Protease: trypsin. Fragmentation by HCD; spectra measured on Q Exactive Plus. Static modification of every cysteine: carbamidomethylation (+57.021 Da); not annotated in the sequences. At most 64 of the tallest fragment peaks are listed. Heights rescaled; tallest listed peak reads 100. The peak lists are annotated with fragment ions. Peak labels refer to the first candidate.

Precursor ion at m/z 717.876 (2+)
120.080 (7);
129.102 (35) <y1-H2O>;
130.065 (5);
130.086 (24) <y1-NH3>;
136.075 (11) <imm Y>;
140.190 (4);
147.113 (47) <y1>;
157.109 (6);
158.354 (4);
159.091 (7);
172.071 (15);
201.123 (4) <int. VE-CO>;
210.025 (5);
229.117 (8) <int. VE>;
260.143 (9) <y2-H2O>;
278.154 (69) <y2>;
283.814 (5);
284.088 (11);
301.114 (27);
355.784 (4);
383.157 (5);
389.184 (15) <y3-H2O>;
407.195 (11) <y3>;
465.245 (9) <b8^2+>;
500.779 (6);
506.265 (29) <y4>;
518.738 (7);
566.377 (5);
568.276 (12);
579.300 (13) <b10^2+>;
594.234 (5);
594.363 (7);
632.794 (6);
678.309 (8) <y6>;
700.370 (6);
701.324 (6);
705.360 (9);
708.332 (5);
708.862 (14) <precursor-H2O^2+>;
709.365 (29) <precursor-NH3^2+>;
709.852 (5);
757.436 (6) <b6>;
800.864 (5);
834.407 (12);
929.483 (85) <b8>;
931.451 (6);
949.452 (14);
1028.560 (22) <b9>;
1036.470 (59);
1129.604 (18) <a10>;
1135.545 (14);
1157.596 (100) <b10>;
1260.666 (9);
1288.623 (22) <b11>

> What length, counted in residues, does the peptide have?
12 residues.

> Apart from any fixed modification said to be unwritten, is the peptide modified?
None to report.

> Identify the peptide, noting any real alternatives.
RPLNIYGDVEMK, 99%

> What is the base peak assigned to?
m/z 1157.596 = b10; the first 10 residues (RPLNIYGDVE), charge 1+.

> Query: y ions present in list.
y1, y2, y3, y4 and y6.